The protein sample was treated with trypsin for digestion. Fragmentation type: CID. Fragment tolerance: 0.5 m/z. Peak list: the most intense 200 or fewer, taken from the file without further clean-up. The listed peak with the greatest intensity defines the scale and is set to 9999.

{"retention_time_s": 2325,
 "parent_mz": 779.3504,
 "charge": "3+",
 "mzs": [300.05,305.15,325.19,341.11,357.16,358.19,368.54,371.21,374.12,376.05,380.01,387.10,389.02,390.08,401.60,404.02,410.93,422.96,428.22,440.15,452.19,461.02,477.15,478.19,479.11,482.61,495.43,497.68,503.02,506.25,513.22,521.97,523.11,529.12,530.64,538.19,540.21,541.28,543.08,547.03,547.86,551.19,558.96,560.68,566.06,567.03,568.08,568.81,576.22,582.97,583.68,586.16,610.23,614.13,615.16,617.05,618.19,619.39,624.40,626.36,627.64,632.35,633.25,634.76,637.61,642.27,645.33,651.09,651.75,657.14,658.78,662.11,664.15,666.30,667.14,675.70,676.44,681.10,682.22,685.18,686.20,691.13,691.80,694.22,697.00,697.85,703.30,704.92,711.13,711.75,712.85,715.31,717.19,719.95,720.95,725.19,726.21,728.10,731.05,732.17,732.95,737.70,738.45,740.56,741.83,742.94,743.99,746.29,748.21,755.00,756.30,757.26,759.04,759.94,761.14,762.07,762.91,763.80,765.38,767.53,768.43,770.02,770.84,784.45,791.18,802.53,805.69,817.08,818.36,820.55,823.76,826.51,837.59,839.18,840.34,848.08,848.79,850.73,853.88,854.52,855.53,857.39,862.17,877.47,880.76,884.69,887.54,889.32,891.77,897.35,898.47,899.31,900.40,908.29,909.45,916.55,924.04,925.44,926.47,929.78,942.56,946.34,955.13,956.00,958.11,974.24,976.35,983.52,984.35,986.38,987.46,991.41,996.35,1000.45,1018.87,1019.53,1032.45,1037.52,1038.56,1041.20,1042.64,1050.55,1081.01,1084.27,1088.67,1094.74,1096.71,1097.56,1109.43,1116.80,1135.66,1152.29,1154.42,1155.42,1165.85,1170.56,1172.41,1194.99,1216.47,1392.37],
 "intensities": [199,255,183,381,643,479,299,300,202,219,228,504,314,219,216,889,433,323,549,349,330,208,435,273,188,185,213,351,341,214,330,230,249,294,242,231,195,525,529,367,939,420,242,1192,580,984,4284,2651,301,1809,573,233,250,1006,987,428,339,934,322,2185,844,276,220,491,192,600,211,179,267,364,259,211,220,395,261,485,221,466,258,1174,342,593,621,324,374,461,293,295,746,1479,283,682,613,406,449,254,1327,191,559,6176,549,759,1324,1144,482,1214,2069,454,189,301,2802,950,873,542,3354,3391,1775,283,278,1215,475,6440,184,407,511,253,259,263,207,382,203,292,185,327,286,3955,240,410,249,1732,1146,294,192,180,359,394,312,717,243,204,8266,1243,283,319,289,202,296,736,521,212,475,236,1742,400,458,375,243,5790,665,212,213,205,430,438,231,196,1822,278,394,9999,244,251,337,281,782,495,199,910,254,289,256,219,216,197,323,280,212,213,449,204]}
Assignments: 404.02 y(4)+, 576.22 y(6)+, 560.68 y(11)++, 740.56 y(14)++, 848.08 y(16)++, 898.47 y(17)++, 955.13 y(18)++, 983.52 y(19)++, 1041.20 y(20)++, 1097.56 y(21)++, 732.17 y(21)+++, 371.21 b(4)+, 428.22 b(5)+, 541.28 b(6)+, 642.27 b(7)+, 756.30 b(8)+, 857.39 b(9)+, 1216.47 b(12)+, 759.04 b(15)++, 738.45 b(8)-H2O+, 757.26 b(8)+ iso1
Candidates, best first:
1. AAIDGLTNTEDDDGKEN[Deamidated]GDASVK	very likely
Chemical formula: C93H150N26O44
Calculated monoisotopic mass: 2335.0299 Da
Error: -0.2 ppm
Share of listed intensity explained: 33%
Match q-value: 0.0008
Order not shown by the fragments: E10-D12, D13-K15, E16-N17, G18-D19, A20-K23